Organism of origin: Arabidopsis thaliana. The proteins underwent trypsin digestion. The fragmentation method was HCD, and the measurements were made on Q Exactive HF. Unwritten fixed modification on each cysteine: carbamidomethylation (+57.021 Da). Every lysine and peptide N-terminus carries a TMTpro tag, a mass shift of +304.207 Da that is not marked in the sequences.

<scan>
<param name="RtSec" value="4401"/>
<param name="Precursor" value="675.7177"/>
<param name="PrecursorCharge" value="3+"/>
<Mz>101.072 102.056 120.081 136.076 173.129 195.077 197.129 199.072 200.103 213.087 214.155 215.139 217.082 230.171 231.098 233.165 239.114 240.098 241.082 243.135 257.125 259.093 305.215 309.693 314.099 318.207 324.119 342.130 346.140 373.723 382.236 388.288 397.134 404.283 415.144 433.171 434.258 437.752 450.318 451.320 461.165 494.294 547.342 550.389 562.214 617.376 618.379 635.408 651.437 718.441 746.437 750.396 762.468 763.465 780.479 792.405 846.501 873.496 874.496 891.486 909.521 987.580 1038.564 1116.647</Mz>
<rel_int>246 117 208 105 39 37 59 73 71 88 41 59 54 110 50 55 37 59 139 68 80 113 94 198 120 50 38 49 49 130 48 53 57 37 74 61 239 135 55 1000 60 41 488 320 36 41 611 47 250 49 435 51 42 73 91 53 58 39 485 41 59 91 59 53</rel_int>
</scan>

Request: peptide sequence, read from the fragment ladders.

Converting the precursor at m/z 675.7177 (3+) to neutral mass gives 2024.131 Da.

Reading the y ions from the C-terminus, with water plus a proton (19.018) as the start:
y1 451.320: +432.302 = K(+304.21)
y2 550.389: +99.069 = V
y3 651.437: +101.048 = T
y4 780.479: +129.042 = E
y5 909.521: +129.042 = E
y6 1038.564: +129.043 = E
From the final y ion to the full peptide (MH+): 986.57 = a gap, left open

b series from the N-terminal end, starting value H+ (1.007):
b1 434.258: +433.251 = E with the terminal +304.21
b2 547.342: +113.084 = L/I
b3 618.379: +71.037 = A
b4 746.437: +128.058 = Q
b5 874.496: +128.059 = Q
b6 987.580: +113.084 = L/I

Matched peptide: ELAQQIEEETVK. Calculated mass: 2024.129 Da. The mass differences alone cannot distinguish L from I.

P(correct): 99%
Ions assigned: 101.072: imm(Q) | 102.056: imm(E) | 200.103: internal AQ | 213.087: internal ET-H2O | 215.139: internal IE-CO | 231.098: internal ET | 241.082: internal EE-H2O | 243.135: internal IE | 257.125: internal QQ | 259.093: internal EE | 305.215: tag ion | 434.258: b1 | 451.320: y1 | 547.342: b2 | 550.389: y2 | 618.379: b3 | 651.437: y3 | 718.441: a4 | 746.437: b4 | 762.468: y4-H2O | 780.479: y4 | 846.501: a5 | 874.496: b5 | 909.521: y5 | 987.580: b6 | 1038.564: y6